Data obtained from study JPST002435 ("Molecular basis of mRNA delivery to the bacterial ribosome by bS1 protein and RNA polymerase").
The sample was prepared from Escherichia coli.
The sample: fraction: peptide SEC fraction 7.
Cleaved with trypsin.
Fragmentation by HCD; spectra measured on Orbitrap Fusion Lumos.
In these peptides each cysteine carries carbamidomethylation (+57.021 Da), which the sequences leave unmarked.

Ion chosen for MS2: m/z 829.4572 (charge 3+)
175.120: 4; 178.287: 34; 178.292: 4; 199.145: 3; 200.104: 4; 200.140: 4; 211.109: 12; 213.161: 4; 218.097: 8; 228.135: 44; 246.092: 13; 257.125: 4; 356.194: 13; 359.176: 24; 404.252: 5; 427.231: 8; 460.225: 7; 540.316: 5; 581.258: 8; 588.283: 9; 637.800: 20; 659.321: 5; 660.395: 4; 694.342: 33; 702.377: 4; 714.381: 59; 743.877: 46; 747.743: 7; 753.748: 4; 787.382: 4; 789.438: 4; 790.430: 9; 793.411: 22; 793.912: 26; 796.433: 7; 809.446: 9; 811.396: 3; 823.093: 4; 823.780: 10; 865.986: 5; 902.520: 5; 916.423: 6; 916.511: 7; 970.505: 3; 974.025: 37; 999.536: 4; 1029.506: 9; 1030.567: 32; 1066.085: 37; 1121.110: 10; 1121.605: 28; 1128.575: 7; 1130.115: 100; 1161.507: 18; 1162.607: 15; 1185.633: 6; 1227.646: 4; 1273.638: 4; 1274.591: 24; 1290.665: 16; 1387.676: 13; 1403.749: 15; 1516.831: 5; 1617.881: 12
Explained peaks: 1130.115: y19^2+, 228.135: b2, 974.025: y16^2+, 1066.085: y18^2+, 1030.567: y17^2+, 1121.605: y19-NH3^2+, 1290.665: y10, 1162.607: y9, 1403.749: y11, 356.194: b3, 1617.881: y13, 211.109: b2-NH3, 823.780: parent-NH3^3+, 1121.110: y19-H2O^2+, 809.446: y13^2+, 427.231: b4, 916.511: y15^2+, 796.433: y20^3+, 1185.633: y20-NH3^2+, 540.316: b5, 1516.831: y12, 404.252: y3, 865.986: y14^2+, 902.520: y7, 1273.638: y10-NH3, 753.748: y19^3+, 200.140: a2, 789.438: y6, 702.377: y11^2+, 660.395: y5, 200.104: internal QA, 257.125: internal QQ
Peptide matches:
1) VQQAIDTITLLQMEIEE(+14.02)LKEK (80%)
Measured neutral mass: 2485.350 Da